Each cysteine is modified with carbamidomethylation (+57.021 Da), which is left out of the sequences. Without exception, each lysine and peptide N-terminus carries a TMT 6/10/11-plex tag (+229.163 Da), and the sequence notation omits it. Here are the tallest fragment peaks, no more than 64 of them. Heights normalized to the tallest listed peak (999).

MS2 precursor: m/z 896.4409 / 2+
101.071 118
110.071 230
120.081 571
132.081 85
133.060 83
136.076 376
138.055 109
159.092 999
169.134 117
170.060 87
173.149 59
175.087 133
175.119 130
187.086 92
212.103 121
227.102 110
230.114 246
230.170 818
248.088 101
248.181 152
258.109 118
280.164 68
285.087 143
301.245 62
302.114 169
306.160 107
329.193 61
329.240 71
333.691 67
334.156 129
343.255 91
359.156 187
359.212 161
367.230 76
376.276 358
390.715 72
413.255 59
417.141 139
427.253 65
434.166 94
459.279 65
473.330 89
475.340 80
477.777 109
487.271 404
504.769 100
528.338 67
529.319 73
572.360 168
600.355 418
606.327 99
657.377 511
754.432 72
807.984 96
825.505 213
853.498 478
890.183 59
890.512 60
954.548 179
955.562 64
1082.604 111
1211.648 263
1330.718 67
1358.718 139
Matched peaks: 133.060: y1, 248.088: y2, 434.166: y3, 359.212: b1, 487.271: b2, 600.355: b3, 657.377: b4, 754.432: b5, 853.498: b6, 954.548: b7, 1082.604: b8, 1211.648: b9, 1358.718: b10, 417.141: y3-NH3, 459.279: a2, 572.360: a3, 825.505: a6, 1330.718: a10, 212.103: int. TQ-H2O, 230.114: int. TQ, 258.109: int. QE, 302.114: int. WD, 306.160: int. FW-CO, 334.156: int. FW, 359.156: int. TQE, 101.071: immonium Q, 120.081: immonium F, 159.092: immonium W, 230.170: intact tag
ID: EQIGPVTQEFWDN
Posterior probability: 50%
Alternatives: EQLGPVTQEFWDN 50%

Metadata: Organism: Canis lupus. Enzyme: trypsin. MS used: Q Exactive.